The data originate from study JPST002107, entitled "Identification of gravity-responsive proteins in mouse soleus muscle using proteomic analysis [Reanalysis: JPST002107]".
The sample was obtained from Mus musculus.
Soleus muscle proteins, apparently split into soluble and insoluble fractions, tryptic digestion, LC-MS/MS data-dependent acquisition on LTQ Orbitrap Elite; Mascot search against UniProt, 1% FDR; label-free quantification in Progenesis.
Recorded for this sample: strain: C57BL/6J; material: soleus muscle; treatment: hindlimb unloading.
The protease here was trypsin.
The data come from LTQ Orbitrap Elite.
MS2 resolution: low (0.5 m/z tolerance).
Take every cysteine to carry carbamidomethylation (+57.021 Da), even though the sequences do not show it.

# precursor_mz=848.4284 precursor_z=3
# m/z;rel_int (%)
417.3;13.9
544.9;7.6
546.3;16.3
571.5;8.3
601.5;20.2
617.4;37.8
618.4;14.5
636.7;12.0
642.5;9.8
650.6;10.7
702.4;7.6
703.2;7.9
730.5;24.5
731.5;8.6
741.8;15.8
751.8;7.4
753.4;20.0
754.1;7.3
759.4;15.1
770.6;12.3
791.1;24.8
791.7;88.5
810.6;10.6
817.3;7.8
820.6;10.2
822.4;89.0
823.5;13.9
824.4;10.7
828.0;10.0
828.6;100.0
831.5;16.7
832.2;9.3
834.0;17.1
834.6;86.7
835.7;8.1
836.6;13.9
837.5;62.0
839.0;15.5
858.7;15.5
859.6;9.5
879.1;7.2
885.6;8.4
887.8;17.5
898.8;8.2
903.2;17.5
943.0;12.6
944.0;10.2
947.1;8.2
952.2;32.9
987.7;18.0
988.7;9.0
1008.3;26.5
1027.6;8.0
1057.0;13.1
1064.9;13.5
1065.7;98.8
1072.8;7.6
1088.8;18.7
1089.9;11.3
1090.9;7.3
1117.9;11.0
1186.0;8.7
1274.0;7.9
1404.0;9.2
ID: (carb)-ENKNLQQEISDLTEQIAEGGKR [80%]
Observed mass: 2542.263 Da
Fragment assignments: 417.3 (y4), 544.9 (y10 2+), 546.3 (y5), 601.5 (y11 2+), 617.4 (y6), 618.4 (y6 isotope), 642.5 (b5), 702.4 (y13 2+), 730.5 (y7), 731.5 (y7 isotope), 753.4 (b6-NH3 or y20 3+), 759.4 (y14 2+), 834.6 (b14-H2O 2+), 858.7 (y8), 859.6 (y8 isotope), 887.8 (y16 2+), 987.7 (y9), 988.7 (y9 isotope), 1008.3 (y18 2+), 1027.6 (b8), 1088.8 (y10), 1089.9 (y10 isotope), 1404.0 (y13)